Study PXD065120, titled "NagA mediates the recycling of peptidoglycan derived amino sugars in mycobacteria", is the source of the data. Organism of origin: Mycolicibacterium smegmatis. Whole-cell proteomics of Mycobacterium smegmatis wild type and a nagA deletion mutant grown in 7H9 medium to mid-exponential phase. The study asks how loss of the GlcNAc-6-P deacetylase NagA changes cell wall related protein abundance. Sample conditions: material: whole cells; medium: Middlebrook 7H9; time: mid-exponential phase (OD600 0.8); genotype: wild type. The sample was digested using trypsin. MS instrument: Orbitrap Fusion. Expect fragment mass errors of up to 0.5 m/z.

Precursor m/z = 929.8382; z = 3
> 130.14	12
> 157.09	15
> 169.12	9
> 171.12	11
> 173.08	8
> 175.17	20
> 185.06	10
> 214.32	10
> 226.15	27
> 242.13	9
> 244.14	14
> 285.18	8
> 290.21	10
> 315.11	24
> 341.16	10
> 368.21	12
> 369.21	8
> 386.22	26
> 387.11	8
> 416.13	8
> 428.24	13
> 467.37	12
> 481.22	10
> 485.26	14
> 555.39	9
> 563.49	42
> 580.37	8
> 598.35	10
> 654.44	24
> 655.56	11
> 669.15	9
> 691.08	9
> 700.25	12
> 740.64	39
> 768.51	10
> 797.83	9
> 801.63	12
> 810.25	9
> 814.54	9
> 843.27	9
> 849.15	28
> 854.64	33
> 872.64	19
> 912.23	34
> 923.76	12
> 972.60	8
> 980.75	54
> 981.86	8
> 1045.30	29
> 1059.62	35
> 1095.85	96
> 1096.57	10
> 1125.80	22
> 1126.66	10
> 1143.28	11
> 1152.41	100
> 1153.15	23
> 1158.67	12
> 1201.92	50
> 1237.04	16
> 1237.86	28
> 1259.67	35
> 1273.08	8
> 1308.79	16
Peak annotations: y1 +R at 175.17, y3 +RP at 428.24, y10 at 1125.80, y10²⁺ at 563.49, y13²⁺ +AAL at 691.08, y14²⁺ +V at 740.64, y15²⁺ +D at 797.83, y16²⁺ +L at 854.64, y17²⁺ +D at 912.23, y18²⁺ +H at 980.75, y19²⁺ +E at 1045.30, y20²⁺ +T at 1095.85, y21²⁺ +L at 1152.41, y22²⁺ +V at 1201.92, y22³⁺ at 801.63, y24²⁺ +AA at 1273.08, y24³⁺ at 849.15, b2 +AT at 173.08, b3 +A at 244.14, b4 +A at 315.11, b5 +A at 386.22, b6 +V at 485.26, b7 +L at 598.35, y1-H2O at 157.09, b3-H2O at 226.15, b5-H2O at 368.21, b6-H2O at 467.37, b7-H2O at 580.37, b5 isotope at 387.11, y10 isotope at 1126.66
Interpretation: ATAAAVLTEHDLDVAALPATVTVERPR (prob. 0.99)
Modified residues: none
Theoretical neutral mass: 2786.4927 Da
Explained intensity: 64%
Cleavages seen: 16 of 26
From protein: Arginine--tRNA ligase (argS, Q9X5M0)
Residues: 12-38
Order not shown by the fragments: A1-T2, A15-L17, P18-E24, R25-P26